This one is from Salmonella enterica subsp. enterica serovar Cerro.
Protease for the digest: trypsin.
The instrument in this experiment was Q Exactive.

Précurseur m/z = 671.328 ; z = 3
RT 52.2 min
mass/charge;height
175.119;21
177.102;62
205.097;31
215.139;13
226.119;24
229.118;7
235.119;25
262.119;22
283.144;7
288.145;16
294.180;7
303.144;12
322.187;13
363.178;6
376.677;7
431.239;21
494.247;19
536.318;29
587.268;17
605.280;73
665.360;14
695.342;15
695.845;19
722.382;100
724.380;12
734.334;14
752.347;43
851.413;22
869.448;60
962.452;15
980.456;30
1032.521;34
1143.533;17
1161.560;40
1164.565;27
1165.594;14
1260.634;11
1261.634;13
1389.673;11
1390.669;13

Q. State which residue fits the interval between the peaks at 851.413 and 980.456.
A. The gap comes to 129.043. The residue that fits is glutamate (E), residue mass 129.043.

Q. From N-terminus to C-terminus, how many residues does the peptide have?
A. 17 amino acid residues.

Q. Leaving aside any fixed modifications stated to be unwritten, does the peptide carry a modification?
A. None to report.

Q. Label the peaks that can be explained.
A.
| m/z | ion |
|---|---|
| 175.119 | y1 +R |
| 322.187 | y2 +F |
| 536.318 | y4 +TL |
| 665.360 | y5 +E |
| 722.382 | y6 +G |
| 869.448 | y7 +F |
| 1032.521 | y8 +Y |
| 1161.560 | y9 +E |
| 1260.634 | y10 +V |
| 235.119 | b2 +HP |
| 363.178 | b4 +AG |
| 605.280 | b6 +NQ |
| 303.144 | b6²⁺ |
| 752.347 | b7 +F |
| 376.677 | b7²⁺ |
| 851.413 | b8 +V |
| 980.456 | b9 +E |
| 1143.533 | b10 +Y |
| 1389.673 | y11-H2O |
| 1390.669 | y11-NH3 |
| 695.342 | y11-H2O²⁺ |
| 695.845 | y11-NH3²⁺ |
| 288.145 | b3-H2O |
| 587.268 | b6-H2O |
| 734.334 | b7-H2O |
| 962.452 | b9-H2O |
| 177.102 | internal FG-CO |
| 205.097 | internal FG |
| 215.139 | internal TL |
| 226.119 | internal PAG |
| 229.118 | internal VE |
| 1261.634 | y10 M+1 |

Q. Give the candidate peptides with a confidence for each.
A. HPAGNQFVEYFGETLFR [almost certain]

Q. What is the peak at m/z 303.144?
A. Ion b6²⁺ is the peak at m/z 303.144: the first 6 residues (HPAGNQ), charge 2+.

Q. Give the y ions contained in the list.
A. y1, y2, y4, y5, y6, y7, y8, y9 and y10.

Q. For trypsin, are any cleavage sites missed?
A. No missed cleavages.

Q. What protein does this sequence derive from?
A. ornithine decarboxylase (speF, A0A2T9QAD2), residues 140 to 156; it is shared, with other genes numbering 2.